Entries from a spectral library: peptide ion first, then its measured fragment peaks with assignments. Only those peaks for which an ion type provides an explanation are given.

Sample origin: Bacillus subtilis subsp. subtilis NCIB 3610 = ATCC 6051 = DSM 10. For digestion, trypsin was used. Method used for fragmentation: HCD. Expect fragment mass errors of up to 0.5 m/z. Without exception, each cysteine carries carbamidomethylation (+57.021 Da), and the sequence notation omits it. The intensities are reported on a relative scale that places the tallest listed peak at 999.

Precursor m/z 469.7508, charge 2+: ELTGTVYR
215.14 805 a2
225.15 221 b2-H2O
243.17 136 b2
326.08 150 b3-H2O
338.21 391 y2
339.76 267 y6-H2O^2
383.08 37 b4-H2O
420.14 64 y3-NH3
437.20 400 y3
438.25 68 y3 M+1
520.24 33 y4-H2O
538.22 344 y4
539.28 62 y4 M+1
595.20 775 y5
596.23 146 y5 M+1
678.29 114 y6-H2O
696.28 999 y6
697.28 248 y6 M+1
809.34 34 y7
Confidence: 99%

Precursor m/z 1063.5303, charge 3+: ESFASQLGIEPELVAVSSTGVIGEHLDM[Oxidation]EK
346.08 999 b3-H2O
364.10 494 b3
417.17 463 b4-H2O
423.14 349 y3
435.22 262 b4
522.22 190 b5
538.10 185 y4
650.21 263 b6
788.27 291 y6
809.33 212 y15^2
974.30 448 y8
975.26 248 y8 M+1
1087.47 250 y9
1129.02 338 y21^2
1185.34 286 y22^2
Confidence: 99%